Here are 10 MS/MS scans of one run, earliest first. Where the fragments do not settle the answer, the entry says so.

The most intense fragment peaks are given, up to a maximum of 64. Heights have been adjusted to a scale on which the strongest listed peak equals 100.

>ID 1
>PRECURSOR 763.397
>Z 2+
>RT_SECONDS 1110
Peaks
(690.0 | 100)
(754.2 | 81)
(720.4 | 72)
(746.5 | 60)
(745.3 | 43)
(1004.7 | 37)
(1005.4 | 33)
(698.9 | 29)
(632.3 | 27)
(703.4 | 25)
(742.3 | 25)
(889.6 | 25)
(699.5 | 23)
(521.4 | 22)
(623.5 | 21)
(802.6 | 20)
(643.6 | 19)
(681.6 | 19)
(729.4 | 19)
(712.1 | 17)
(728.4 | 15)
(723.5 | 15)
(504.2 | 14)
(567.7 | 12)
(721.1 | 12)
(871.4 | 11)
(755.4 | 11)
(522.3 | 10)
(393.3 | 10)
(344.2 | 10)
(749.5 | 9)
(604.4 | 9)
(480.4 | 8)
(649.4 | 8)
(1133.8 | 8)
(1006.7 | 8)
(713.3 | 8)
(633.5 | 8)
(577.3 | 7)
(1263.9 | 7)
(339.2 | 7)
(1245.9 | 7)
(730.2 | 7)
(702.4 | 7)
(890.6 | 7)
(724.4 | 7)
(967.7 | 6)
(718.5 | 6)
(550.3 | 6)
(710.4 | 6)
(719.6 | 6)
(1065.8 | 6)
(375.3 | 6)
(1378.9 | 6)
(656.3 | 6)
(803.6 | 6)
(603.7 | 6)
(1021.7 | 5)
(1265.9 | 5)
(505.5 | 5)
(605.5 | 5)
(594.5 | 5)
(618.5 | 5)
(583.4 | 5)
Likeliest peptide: VYQGRVVSDKMDK at M+1
P(correct): 99%
Mods: none
Monoisotopic mass: 1523.7766 Da
Protein match: Small ribosomal subunit protein uS17 (rpsQ, P12874)
Location: 9-21
Peak annotations: y3+ = 393.3, y4+ = 521.4, y6+ = 723.5, b5+ = 604.4, b6+ = 703.4, b7+ = 802.6, b8+ = 889.6, b9+ = 1004.7, b11+ = 1263.9, b12+ = 1378.9, b12++ = 690.0, y3-H2O+ = 375.3, y5-H2O+ = 618.5, prec-H2O++ = 754.2, y6+ iso1 = 724.4, b7+ iso1 = 803.6, b8+ iso1 = 890.6

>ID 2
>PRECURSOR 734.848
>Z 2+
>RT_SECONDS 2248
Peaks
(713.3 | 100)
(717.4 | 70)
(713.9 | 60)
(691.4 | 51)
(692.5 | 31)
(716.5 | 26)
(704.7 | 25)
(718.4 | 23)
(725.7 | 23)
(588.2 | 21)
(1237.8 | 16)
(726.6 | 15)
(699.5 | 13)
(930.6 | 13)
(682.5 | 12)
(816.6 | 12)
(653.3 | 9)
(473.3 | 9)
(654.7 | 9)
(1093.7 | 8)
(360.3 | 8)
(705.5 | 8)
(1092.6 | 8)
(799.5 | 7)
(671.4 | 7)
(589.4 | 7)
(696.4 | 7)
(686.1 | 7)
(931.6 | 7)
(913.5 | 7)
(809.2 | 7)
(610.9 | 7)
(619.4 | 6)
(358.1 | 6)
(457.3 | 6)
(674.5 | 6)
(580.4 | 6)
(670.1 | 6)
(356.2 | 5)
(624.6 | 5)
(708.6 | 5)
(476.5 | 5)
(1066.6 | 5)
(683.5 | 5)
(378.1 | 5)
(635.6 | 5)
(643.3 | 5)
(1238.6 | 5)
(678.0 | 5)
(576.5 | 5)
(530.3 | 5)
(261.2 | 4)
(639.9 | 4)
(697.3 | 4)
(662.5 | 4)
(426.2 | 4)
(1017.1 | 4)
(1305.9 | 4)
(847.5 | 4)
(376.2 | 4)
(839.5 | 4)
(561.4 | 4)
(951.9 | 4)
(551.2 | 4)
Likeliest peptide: AC[Carbamidomethyl]GSYNGK[Carbamyl]DINVK
P(correct): 75%
Next best: something else [25%]
Peak annotations: y3+ = 360.3, y4+ = 473.3, y5+ = 588.2, y7+ = 816.6, y8+ = 930.6, y9+ = 1093.7, y11+ = 1237.8, y11++ = 619.4, y12++ = 699.5, b4+ = 376.2, b6+ = 653.3, y7-NH3+ = 799.5, y8-NH3+ = 913.5, b4-H2O+ = 358.1, b10-NH3+ = 1092.6, a3+ = 261.2, prec-H2O++ = 725.7, y5+ iso1 = 589.4, y8+ iso1 = 931.6, y11+ iso1 = 1238.6

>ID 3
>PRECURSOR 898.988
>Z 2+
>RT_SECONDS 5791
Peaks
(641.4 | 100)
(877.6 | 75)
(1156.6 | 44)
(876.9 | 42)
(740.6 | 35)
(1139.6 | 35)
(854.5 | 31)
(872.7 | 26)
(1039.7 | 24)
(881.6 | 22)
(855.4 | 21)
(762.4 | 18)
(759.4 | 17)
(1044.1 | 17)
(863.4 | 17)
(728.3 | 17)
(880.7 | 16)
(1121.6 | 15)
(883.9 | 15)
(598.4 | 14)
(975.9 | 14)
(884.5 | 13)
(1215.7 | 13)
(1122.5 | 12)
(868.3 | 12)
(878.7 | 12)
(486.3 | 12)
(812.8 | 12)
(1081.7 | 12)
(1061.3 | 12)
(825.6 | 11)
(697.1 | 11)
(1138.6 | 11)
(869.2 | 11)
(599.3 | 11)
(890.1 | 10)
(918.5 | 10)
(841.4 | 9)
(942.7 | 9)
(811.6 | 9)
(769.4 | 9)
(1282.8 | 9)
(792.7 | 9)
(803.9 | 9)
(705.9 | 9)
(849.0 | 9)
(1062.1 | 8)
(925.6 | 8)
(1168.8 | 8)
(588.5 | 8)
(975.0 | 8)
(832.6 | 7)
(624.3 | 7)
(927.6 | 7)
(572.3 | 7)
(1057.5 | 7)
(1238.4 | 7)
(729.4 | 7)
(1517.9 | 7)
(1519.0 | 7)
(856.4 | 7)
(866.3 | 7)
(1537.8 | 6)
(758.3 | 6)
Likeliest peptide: SWLQNENANVPK[Carbamyl]ILK
P(correct): 85%
Next best: something else [15%]
Mods: carbamylation on K12
Monoisotopic mass: 1795.9581 Da
Protein match: Phosphoserine aminotransferase (serC, P80862)
Location: 209-223
Peak annotations: y5+ = 641.4, y6+ = 740.6, y7+ = 854.5, y8+ = 925.6, y9+ = 1039.7, y10+ = 1168.8, y11+ = 1282.8, y12++ = 705.9, y13++ = 762.4, b6+ = 758.3, b9+ = 1057.5, b10+ = 1156.6, b13+ = 1537.8, y5-NH3+ = 624.3, b10-H2O+ = 1138.6, b10-NH3+ = 1139.6, prec-H2O++ = 890.1

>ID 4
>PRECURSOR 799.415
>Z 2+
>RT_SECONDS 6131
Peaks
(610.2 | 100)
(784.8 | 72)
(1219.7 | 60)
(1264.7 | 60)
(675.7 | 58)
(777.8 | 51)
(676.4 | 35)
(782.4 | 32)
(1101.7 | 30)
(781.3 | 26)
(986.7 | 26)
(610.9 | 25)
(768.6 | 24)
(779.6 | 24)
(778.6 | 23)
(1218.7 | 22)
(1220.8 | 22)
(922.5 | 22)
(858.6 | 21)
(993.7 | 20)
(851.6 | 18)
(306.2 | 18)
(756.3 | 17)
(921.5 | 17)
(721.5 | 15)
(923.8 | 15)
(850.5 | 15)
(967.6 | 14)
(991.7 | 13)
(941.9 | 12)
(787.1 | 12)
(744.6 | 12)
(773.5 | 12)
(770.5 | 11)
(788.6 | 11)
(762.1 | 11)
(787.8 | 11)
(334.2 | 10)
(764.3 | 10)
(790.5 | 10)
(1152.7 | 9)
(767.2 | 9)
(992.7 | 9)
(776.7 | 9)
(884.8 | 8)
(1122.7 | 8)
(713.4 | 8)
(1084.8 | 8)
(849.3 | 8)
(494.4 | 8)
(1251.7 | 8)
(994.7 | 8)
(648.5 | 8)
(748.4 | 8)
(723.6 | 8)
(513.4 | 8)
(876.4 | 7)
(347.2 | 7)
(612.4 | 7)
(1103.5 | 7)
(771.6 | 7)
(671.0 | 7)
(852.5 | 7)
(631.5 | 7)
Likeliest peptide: [Carbamidomethyl]-LYYDGANLNAVLSK
P(correct): 65%
Next best: something else [35%]
Peak annotations: y3+ = 347.2, y6+ = 631.5, y7+ = 744.6, y8+ = 858.6, y10+ = 986.7, y11+ = 1101.7, y12+ = 1264.7, b2+ = 334.2, b4+ = 612.4, b8+ = 967.6, b10+ = 1152.7, b11+ = 1251.7, a2+ = 306.2, prec-H2O++ = 790.5

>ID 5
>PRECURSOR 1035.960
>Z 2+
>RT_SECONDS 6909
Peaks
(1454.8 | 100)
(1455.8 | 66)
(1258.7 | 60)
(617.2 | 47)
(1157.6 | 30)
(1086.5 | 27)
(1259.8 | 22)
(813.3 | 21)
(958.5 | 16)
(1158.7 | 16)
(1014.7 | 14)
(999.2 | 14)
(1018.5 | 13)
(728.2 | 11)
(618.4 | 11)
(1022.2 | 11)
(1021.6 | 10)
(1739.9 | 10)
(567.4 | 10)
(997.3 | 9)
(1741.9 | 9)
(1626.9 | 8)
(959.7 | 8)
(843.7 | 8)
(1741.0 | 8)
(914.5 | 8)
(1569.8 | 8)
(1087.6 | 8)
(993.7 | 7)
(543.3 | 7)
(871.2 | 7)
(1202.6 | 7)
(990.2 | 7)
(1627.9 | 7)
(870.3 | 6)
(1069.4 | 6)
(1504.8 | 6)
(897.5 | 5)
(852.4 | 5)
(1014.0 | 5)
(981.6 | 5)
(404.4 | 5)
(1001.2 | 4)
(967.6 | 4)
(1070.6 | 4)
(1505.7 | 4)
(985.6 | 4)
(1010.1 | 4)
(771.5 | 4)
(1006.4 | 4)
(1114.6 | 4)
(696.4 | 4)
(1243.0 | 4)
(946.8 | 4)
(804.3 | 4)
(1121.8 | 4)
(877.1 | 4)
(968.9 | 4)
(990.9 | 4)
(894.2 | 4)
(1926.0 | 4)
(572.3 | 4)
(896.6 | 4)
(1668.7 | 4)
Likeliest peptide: [Carbamidomethyl]-WSNGDPVTAQDFEYAWK
P(correct): 75%
Next best: something else [25%]
Peak annotations: y3+ = 404.4, y4+ = 567.4, y7+ = 958.5, y8+ = 1086.5, y9+ = 1157.6, y10+ = 1258.7, y12+ = 1454.8, y12++ = 728.2, y13+ = 1569.8, y14+ = 1626.9, b5+ = 617.2, b7+ = 813.3, b8+ = 914.5, b9+ = 985.6, b13+ = 1504.8, b8-H2O+ = 896.6, b8-NH3+ = 897.5, b9-H2O+ = 967.6, b5+ iso1 = 618.4, y8+ iso1 = 1087.6, y9+ iso1 = 1158.7, y10+ iso1 = 1259.8, y12+ iso1 = 1455.8, b13+ iso1 = 1505.7, y14+ iso1 = 1627.9

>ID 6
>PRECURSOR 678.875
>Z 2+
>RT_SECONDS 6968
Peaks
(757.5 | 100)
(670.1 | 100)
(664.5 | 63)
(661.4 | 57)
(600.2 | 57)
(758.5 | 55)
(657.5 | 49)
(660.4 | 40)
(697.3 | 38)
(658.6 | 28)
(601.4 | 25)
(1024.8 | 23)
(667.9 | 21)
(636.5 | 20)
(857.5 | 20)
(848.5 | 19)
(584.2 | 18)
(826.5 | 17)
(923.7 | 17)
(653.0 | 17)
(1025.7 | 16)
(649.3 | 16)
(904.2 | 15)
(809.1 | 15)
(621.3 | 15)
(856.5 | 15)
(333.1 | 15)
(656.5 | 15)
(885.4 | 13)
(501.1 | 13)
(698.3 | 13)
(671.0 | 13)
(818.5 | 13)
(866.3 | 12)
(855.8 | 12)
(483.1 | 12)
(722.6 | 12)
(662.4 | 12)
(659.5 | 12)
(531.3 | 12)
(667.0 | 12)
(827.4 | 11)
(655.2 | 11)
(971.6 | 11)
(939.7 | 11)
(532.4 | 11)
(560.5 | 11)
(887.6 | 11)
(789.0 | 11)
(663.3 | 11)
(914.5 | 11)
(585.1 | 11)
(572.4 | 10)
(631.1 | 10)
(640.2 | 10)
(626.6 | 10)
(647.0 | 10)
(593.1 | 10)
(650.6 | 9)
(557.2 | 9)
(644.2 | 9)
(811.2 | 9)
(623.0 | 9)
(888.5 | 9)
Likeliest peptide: no confident match

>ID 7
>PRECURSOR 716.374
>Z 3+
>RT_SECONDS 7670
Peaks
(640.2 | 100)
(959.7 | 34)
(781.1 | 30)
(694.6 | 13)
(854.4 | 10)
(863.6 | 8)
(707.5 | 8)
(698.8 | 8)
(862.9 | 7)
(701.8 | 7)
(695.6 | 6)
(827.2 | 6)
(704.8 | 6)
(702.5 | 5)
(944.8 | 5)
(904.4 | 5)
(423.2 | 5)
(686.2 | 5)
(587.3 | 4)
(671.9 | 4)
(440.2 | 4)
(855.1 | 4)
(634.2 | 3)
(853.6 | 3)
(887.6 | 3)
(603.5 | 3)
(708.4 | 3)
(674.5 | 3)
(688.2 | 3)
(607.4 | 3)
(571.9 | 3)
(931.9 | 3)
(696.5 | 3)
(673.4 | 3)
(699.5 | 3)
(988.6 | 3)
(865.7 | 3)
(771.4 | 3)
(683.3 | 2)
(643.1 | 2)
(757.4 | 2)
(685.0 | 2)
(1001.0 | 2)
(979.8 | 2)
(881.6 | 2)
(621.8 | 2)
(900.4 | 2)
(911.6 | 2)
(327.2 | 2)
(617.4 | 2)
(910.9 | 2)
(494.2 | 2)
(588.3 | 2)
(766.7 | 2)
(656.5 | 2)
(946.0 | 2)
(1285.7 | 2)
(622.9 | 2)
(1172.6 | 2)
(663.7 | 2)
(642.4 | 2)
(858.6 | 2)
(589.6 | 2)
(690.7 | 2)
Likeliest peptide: [Carbamyl]-GEPLFPRLEAEEEIAYIK
P(correct): 45%
Next best: [Carbamyl]-GEPLFPRIEAEEEIAYIK [45%]
Peak annotations, taking the likeliest candidate: y3+ = 423.2, y4+ = 494.2, y5+ = 607.4, y13++ = 781.1, y15++ = 910.9, y16++ = 959.7, y16+++ = 640.2, b3+ = 327.2, b4+ = 440.2, b5+ = 587.3, b15++ = 862.9, b17++ = 1001.0, b5+ iso1 = 588.3

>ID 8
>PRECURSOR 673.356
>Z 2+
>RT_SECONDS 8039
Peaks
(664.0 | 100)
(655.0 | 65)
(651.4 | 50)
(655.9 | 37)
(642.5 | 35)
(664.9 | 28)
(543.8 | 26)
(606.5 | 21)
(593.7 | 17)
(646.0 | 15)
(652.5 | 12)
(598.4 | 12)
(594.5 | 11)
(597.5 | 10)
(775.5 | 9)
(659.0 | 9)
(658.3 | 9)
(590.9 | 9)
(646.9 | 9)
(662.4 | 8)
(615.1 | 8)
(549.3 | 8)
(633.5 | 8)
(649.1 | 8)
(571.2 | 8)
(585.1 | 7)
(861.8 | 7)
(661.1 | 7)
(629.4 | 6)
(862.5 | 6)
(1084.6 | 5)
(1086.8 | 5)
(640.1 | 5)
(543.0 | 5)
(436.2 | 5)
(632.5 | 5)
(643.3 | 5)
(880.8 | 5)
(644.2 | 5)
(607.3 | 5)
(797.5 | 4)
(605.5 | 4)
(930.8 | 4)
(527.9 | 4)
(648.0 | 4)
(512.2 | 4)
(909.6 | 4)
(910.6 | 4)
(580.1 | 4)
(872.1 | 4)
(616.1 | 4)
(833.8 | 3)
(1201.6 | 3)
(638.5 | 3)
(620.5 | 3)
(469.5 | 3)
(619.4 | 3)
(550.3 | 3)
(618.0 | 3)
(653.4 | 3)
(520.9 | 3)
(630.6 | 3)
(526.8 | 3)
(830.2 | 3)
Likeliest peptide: [Carbamyl]-TDPDVIILMTGK
P(correct): 90%
Mods: carbamylation on the N-terminus
Monoisotopic mass: 1344.6959 Da
Protein match: Putative ABC transporter substrate-binding lipoprotein YhfQ (yhfQ, C0SP94)
Location: 250-261
Peak annotations: y4+ = 436.2, y5+ = 549.3, y6+ = 662.4, y7+ = 775.5, y10++ = 543.8, y11+ = 1201.6, b5+ = 571.2, b7+ = 797.5, prec-H2O++ = 664.0, y5+ iso1 = 550.3

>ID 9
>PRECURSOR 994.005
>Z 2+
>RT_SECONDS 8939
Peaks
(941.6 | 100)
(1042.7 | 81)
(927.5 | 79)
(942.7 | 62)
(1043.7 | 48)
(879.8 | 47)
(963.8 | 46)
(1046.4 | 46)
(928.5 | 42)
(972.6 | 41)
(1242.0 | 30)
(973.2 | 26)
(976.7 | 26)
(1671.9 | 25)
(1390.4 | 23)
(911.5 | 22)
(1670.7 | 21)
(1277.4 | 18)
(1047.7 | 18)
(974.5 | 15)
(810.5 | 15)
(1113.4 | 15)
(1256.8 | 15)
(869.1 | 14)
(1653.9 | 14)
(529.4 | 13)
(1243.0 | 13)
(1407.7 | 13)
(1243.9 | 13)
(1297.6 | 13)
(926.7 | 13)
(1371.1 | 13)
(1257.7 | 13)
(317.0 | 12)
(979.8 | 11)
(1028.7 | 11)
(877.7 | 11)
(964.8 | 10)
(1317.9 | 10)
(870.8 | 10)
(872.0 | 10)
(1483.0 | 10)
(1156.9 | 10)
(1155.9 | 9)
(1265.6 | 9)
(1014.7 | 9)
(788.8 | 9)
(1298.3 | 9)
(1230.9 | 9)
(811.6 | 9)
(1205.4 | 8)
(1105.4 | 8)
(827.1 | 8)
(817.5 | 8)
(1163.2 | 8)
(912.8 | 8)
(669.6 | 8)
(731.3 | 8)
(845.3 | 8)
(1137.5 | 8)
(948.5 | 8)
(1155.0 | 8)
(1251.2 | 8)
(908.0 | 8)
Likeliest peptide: [Carbamyl]-WEEGGETLTPSLDLVGKI
P(correct): 80%
Next best: something else [20%]
Peak annotations: y5+ = 529.4, y9+ = 941.6, y10+ = 1042.7, y11+ = 1155.9, y12+ = 1256.8, y17++ = 879.8, b6+ = 731.3, b9+ = 1046.4, b15+ = 1670.7, b8-H2O+ = 927.5, b8-H2O+ iso1 = 928.5, y9+ iso1 = 942.7, y10+ iso1 = 1043.7, y12+ iso1 = 1257.7, b15+ iso1 = 1671.9

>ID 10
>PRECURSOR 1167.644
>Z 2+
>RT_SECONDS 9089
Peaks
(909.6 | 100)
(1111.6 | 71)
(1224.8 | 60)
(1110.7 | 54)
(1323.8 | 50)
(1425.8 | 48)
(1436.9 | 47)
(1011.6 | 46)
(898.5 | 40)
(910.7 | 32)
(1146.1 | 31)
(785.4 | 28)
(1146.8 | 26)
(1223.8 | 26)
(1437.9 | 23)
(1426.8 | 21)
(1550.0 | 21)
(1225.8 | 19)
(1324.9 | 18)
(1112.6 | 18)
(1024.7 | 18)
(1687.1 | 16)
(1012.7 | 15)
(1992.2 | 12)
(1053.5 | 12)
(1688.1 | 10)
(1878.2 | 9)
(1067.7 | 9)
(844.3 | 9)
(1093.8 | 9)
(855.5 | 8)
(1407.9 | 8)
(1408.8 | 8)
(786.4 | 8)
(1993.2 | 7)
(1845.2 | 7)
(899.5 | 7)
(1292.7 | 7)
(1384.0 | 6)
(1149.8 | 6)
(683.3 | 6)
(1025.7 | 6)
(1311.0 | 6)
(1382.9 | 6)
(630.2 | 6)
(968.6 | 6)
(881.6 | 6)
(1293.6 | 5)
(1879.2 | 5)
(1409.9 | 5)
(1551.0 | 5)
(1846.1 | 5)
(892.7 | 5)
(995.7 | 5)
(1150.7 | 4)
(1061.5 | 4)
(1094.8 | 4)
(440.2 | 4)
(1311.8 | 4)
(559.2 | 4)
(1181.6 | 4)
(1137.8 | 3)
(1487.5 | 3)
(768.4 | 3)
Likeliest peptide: [Carbamyl]-ADIFSAHLLVLSDPELLNPVK
P(correct): 65%
Next best: something else [35%]
Peak annotations: y8+ = 909.6, y9+ = 1024.7, y10+ = 1111.6, y11+ = 1224.8, y12+ = 1323.8, y13+ = 1436.9, y14+ = 1550.0, y15+ = 1687.1, y15++ = 844.3, y17+ = 1845.2, y18+ = 1992.2, y19++ = 1053.5, b7+ = 785.4, b8+ = 898.5, b9+ = 1011.6, b10+ = 1110.7, b11+ = 1223.8, b13+ = 1425.8, b17+ = 1878.2, y8-NH3+ = 892.7, b5-H2O+ = 559.2, b7-NH3+ = 768.4, b12-H2O+ = 1292.7, b13-H2O+ = 1407.9, b7+ iso1 = 786.4, b8+ iso1 = 899.5, y8+ iso1 = 910.7, b9+ iso1 = 1012.7, y9+ iso1 = 1025.7, y10+ iso1 = 1112.6, y11+ iso1 = 1225.8, b12-H2O+ iso1 = 1293.6, y12+ iso1 = 1324.9, b13+ iso1 = 1426.8, y13+ iso1 = 1437.9, y14+ iso1 = 1551.0, y15+ iso1 = 1688.1, y17+ iso1 = 1846.1, b17+ iso1 = 1879.2, y18+ iso1 = 1993.2

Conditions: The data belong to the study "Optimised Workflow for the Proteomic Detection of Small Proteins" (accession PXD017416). Taxonomy: Bacillus subtilis subsp. subtilis str. 168. Recorded for this sample: strain: 168 trp+; material: cells; extract: Lys-C digest; method: LTQ Orbitrap Elite, CID. Fragmentation was done with CID. Fragment masses are of low resolution, good to about 0.5 m/z.